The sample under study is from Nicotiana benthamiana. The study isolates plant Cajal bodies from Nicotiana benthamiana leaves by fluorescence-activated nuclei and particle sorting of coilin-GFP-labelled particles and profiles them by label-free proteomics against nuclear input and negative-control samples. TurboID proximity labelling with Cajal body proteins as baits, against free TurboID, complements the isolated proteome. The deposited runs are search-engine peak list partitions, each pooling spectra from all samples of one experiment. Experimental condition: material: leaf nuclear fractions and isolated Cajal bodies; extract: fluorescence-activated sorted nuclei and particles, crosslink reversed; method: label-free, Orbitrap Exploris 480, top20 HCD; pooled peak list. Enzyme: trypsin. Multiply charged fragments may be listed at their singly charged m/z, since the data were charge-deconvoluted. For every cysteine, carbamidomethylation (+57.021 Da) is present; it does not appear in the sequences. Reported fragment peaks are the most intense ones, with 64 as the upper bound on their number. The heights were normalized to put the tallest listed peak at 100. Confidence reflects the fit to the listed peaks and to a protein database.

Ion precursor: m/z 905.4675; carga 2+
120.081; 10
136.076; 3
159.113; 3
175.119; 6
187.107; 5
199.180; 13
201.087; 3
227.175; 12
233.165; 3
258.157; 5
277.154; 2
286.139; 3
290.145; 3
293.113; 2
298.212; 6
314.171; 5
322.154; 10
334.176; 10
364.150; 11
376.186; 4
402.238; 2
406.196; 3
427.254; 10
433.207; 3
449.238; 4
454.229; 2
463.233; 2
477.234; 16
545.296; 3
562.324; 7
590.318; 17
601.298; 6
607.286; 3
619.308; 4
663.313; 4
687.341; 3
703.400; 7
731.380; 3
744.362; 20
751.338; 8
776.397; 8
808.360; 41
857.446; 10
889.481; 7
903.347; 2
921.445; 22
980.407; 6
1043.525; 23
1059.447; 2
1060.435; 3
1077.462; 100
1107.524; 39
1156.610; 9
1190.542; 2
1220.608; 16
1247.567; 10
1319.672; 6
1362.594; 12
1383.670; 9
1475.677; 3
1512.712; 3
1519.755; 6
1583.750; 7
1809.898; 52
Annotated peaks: y1 +R 175.119, y2 +M(ox) 322.154, y5 +GID 607.286, y7 +GS 751.338, y8 +G 808.360, y9 +I 921.445, y10 +W 1107.524, y11 +I 1220.608, y12 +Y 1383.670, y13 +E 1512.712, y14 +A 1583.750, b2 +II 227.175, b3 +A 298.212, b4 +E 427.254, b5 +Y 590.318, b6 +I 703.400, b7 +W 889.481, y2-64 258.157, y7-64 687.341, y8-64 744.362, y9-64 857.446, y10-64 1043.525, y11-64 1156.610, y12-64 1319.672, y14-64 1519.755, a2 199.180, a5 562.324, GID internal 286.139, IAE internal 314.171, AEY internal 364.150, EYI internal 406.196, YIW internal 463.233, IAEY internal 477.234, imm. Y 136.076
Match: IIAEYIWIGGSGIDM(ox)R
Match confidence: 0.99
Mods: oxidation on M15
Molecular formula: C82H128N20O24S
Calculated mass: 1808.9131 Da
Precursor mass error: +4.1 ppm
Bond coverage: 11 of 15
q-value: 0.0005
Precursor neutral mass: 1808.920 Da
Order taken from the database: G10-S11, G12-D14